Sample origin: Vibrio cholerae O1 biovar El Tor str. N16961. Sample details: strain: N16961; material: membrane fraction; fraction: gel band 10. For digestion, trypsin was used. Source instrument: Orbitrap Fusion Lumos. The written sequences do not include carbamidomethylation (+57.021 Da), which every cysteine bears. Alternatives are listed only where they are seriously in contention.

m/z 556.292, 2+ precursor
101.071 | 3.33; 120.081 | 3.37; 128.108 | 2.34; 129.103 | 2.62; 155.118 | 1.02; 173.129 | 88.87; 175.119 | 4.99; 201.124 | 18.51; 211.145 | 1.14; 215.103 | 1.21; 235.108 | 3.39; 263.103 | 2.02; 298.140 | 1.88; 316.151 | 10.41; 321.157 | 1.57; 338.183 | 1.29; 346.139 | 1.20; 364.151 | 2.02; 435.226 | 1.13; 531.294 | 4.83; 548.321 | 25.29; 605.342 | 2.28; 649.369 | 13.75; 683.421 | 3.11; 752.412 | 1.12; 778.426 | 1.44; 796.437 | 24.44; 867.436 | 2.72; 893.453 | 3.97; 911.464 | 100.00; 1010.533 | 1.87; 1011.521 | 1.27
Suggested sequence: TVDFTPLYR [almost certain, 99%]
Mods: none
Formula: C52H78N12O15
Theoretical neutral mass: 1110.5710 Da
Matched intensity: 94%
Protein match: 16 kDa heat shock protein A (VC_0018, Q9KVX0)
Protein's organism: Vibrio cholerae
Observed mass: 1110.569 Da
Ions assigned:
101.071 | 3.33 unknown; 120.081 | 3.37 imm(F); 128.108 | 2.34 unknown; 129.103 | 2.62 unknown; 155.118 | 1.02 unknown; 173.129 | 88.87 a2; 175.119 | 4.99 y1; 201.124 | 18.51 b2; 211.145 | 1.14 int. PL; 215.103 | 1.21 int. VD; 235.108 | 3.39 int. DF-CO; 263.103 | 2.02 int. DF; 298.140 | 1.88 b3-H2O; 316.151 | 10.41 b3; 321.157 | 1.57 y2-NH3; 338.183 | 1.29 y2; 346.139 | 1.20 int. DFT-H2O; 364.151 | 2.02 int. DFT; 435.226 | 1.13 unknown; 531.294 | 4.83 y4-NH3; 548.321 | 25.29 y4; 605.342 | 2.28 unknown; 649.369 | 13.75 y5; 683.421 | 3.11 unknown; 752.412 | 1.12 unknown; 778.426 | 1.44 y6-H2O; 796.437 | 24.44 y6; 867.436 | 2.72 unknown; 893.453 | 3.97 y7-H2O; 911.464 | 100.00 y7; 1010.533 | 1.87 y8; 1011.521 | 1.27 unknown